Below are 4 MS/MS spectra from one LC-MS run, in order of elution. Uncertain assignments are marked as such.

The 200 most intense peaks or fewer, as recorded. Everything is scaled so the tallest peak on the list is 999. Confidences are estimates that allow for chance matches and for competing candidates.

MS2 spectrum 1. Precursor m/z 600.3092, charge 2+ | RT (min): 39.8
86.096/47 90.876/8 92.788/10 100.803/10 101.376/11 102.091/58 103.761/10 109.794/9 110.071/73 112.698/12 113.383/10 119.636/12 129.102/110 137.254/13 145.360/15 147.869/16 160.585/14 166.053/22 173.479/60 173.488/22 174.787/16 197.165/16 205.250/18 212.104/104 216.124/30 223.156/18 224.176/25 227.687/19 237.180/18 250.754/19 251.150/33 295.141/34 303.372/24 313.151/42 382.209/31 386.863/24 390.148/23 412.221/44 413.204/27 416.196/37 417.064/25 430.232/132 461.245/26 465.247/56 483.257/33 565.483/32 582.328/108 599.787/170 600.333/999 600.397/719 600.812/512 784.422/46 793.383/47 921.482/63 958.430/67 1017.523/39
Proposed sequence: KLAQDDLHIM[+15.9949]
P(correct): 0.90
Mods: oxidation on M10 | Calculated monoisotopic mass: 1198.6016 Da | Error: +1.9 ppm | Intensity explained: 10% | Residues whose order the peaks leave open: K1-L2, A3-L7
Peaks accounted for: 166.053: y(1)+, 416.196: y(3)+, 958.430: y(8)+, 784.422: b(7)+, 921.482: b(8)+, 461.245: b(8)++, 224.176: b(2)-H2O+, 86.096: Imm-L/I, 110.071: Imm-H

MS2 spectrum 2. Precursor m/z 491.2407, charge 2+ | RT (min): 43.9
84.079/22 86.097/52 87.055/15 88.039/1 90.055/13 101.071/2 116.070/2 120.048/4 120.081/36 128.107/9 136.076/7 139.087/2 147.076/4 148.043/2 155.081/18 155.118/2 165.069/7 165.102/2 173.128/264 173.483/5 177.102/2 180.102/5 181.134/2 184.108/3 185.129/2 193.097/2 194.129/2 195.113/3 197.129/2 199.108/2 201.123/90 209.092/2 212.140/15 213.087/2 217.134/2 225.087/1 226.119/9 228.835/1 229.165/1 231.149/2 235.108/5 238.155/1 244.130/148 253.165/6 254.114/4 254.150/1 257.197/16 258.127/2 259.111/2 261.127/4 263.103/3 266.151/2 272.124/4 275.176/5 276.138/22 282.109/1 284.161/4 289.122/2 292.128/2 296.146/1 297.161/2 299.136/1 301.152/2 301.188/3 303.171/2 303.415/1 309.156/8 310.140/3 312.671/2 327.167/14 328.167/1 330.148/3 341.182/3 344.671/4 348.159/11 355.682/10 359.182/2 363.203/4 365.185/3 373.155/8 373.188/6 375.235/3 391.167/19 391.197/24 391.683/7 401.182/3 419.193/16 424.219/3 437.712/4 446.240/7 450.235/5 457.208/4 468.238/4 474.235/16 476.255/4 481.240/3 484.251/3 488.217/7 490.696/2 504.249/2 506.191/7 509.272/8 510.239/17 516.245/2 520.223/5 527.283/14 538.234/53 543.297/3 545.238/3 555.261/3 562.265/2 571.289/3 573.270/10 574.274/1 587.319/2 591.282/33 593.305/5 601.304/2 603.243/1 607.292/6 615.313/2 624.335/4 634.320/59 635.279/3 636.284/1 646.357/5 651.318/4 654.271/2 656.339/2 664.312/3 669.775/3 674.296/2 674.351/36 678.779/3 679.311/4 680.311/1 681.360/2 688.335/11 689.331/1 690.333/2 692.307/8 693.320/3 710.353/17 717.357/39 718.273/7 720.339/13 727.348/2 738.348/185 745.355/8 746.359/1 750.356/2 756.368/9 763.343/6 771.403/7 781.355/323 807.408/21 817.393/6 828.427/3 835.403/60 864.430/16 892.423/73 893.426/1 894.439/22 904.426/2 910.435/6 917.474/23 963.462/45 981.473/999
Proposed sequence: SLM[+15.9949]KDFPGA
P(correct): 0.99
Mods: oxidation on M3 | Calculated monoisotopic mass: 980.4637 Da | Error: +3.2 ppm | Intensity explained: 83% | Residues whose order the peaks leave open: none
Peaks accounted for: 90.055: y(1)+, 147.076: y(2)+, 244.130: y(3)+, 391.197: y(4)+, 634.320: y(6)+, 781.355: y(7)+, 894.439: y(8)+, 201.123: b(2)+, 348.159: b(3)+, 476.255: b(4)+, 591.282: b(5)+, 296.146: b(5)++, 738.348: b(6)+, 835.403: b(7)+, 892.423: b(8)+, 226.119: y(3)-H2O+, 373.188: y(4)-H2O+, 488.217: y(5)-H2O+, 717.357: y(7)-CH4SO+, 763.343: y(7)-H2O+, 284.161: b(3)-CH4SO+, 330.148: b(3)-H2O+, 527.283: b(5)-CH4SO+, 573.270: b(5)-H2O+, 674.351: b(6)-CH4SO+, 720.339: b(6)-H2O+, 771.403: b(7)-CH4SO+, 817.393: b(7)-H2O+, 828.427: b(8)-CH4SO+, 437.712: b(8)-H2O++, 173.128: a(2)+, 710.353: a(6)+, 807.408: a(7)+, 864.430: a(8)+, 981.473: p+, 155.081: PG internal, 235.108: DF-CO internal, 261.127: LM[+15.9949] internal, 263.103: DF internal, 276.138: M[+15.9949]K internal, 391.167: M[+15.9949]KD internal, 504.249: LM[+15.9949]KD internal, 538.234: M[+15.9949]KDF internal, 86.097: Imm-L/I, 88.039: Imm-D, 120.081: Imm-F, 574.274: b(5)-H2O+ iso1, 893.426: b(8)+ iso1

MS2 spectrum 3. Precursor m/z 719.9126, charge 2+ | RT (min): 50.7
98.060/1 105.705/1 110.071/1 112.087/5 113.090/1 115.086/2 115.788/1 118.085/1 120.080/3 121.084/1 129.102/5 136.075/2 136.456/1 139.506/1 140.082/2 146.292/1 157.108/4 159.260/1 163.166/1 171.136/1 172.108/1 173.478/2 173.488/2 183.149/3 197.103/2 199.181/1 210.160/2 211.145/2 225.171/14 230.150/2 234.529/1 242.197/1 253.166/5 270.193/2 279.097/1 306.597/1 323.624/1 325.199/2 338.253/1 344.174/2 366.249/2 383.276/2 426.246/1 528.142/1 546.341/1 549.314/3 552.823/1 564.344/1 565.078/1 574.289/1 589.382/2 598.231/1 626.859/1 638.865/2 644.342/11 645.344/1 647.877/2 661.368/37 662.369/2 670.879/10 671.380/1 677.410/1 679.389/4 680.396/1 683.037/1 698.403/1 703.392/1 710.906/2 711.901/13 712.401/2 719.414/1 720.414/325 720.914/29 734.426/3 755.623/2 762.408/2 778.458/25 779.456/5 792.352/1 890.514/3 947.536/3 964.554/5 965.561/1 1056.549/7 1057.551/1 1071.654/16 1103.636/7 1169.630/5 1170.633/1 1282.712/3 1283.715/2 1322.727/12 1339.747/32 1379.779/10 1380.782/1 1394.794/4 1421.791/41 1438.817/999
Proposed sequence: RLIYDTKGRFAV
P(correct): 0.60
Peaks accounted for: 118.085: y(1)+, 549.314: y(5)+, 677.410: y(6)+, 778.458: y(7)+, 1056.549: y(9)+, 1169.630: y(10)+, 1282.712: y(11)+, 270.193: b(2)+, 383.276: b(3)+, 546.341: b(4)+, 661.368: b(5)+, 762.408: b(6)+, 890.514: b(7)+, 947.536: b(8)+, 1103.636: b(9)+, 253.166: b(2)-NH3+, 366.249: b(3)-NH3+, 644.342: b(5)-NH3+, 242.197: a(2)+, 710.906: p-H2O++, 1438.817: p+, 112.087: Imm-R-NH3, 120.080: Imm-F, 136.075: Imm-Y, 113.090: Imm-R-NH3 iso1, 121.084: Imm-F iso1, 645.344: b(5)-NH3+ iso1, 662.369: b(5)+ iso1, 779.456: y(7)+ iso1, 1057.551: y(9)+ iso1, 1170.633: y(10)+ iso1, 1283.715: y(11)+ iso1

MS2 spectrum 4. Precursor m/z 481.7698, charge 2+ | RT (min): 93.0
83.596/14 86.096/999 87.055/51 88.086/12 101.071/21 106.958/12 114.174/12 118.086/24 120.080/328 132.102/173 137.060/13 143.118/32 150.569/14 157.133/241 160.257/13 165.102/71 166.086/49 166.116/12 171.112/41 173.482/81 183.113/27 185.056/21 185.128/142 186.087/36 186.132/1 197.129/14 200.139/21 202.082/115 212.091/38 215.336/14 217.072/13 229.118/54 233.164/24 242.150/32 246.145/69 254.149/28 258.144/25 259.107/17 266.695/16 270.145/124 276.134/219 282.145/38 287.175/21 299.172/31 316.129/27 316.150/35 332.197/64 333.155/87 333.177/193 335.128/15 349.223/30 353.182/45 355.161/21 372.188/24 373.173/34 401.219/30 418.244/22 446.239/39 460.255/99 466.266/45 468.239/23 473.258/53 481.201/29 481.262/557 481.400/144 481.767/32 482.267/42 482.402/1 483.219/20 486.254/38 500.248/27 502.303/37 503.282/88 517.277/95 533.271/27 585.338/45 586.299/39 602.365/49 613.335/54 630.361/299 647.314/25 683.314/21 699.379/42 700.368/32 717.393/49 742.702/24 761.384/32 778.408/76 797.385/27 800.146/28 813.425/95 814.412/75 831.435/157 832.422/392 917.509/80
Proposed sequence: ALFQGLSNI
P(correct): 0.99
Mods: none | Calculated monoisotopic mass: 961.5233 Da | Error: +1.8 ppm | Intensity explained: 63% | Residues whose order the peaks leave open: A1-L2
Peaks accounted for: 132.102: y(1)+, 246.145: y(2)+, 333.177: y(3)+, 503.282: y(5)+, 778.408: y(7)+, 185.128: b(2)+, 332.197: b(3)+, 460.255: b(4)+, 517.277: b(5)+, 630.361: b(6)+, 717.393: b(7)+, 831.435: b(8)+, 229.118: y(2)-NH3+, 316.150: y(3)-NH3+, 486.254: y(5)-NH3+, 761.384: y(7)-NH3+, 500.248: b(5)-NH3+, 613.335: b(6)-NH3+, 699.379: b(7)-H2O+, 700.368: b(7)-NH3+, 813.425: b(8)-H2O+, 814.412: b(8)-NH3+, 157.133: a(2)+, 602.365: a(6)+, 473.258: p-NH3++, 481.767: p++, 143.118: GL-CO internal, 171.112: GL internal, 186.087: QG internal, 202.082: SN internal, 258.144: GLS internal, 276.134: FQ internal, 299.172: QGL internal, 333.155: FQG internal, 372.188: GLSN internal, 446.239: LFQG internal, 86.096: Imm-L/I, 87.055: Imm-N, 101.071: Imm-Q, 120.080: Imm-F, 186.132: b(2)+ iso1

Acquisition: Sample: Homo sapiens. Sample details: run type: fraction series; strain: SK-N-MC expressing HLA-A*02:01; material: cells; health: Ewing sarcoma; treatment: untreated; extract: HLA class I peptides (bb7.2 immunoprecipitation); fraction: 1. These peptides were analyzed without prior protease digestion. Measured on Orbitrap Fusion.